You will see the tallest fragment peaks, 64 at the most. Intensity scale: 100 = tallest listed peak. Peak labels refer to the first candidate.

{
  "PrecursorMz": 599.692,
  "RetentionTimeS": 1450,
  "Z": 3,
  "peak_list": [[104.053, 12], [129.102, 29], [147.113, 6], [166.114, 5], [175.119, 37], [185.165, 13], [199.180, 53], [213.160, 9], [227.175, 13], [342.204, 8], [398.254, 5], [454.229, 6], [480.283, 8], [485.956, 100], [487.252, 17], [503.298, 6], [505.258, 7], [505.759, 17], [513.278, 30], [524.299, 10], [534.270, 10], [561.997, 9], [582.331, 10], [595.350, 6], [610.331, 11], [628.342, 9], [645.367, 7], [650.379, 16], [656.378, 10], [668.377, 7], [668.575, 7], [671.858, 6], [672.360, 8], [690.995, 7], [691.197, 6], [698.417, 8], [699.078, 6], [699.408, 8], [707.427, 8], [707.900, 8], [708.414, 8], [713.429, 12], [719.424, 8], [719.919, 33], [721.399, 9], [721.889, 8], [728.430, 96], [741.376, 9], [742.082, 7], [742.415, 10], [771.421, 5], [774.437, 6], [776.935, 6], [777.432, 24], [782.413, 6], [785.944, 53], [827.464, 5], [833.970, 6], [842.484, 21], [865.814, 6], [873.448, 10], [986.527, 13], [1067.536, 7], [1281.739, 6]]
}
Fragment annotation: 485.956 is y_12^3; 728.430 is y_12^2; 785.944 is y_13^2; 199.180 is a_2; 175.119 is y_1; 719.919 is y_12-17^2; 777.432 is y_13-17^2; 842.484 is y_14^2; 185.165 is internal-VL-28; 227.175 is b_2; 524.299 is y_13^3; 213.160 is internal-VL; 561.997 is y_14^3; 719.424 is y_12-18^2; 342.204 is b_3; 833.970 is y_14-17^2; 776.935 is y_13-18^2; 166.114 is y_2^2
Possible peptides:
* IIDPVLRPTYIANRR: 99%
Monoisotopic mass: 1796.0421 Da | Bond coverage: 5 of 14 | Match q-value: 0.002 | Stretches of unproven order: P4-N13

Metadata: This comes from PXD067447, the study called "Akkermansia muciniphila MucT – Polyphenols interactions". The material is from Akkermansia muciniphila ATCC BAA-835. The sample: strain: MucT (ATCC BAA-835); material: cells; medium: basal medium; treatment: vehicle control; time: 21 h. The peptides come from proteins digested with trypsin. Acquisition: HCD on Orbitrap Exploris 480.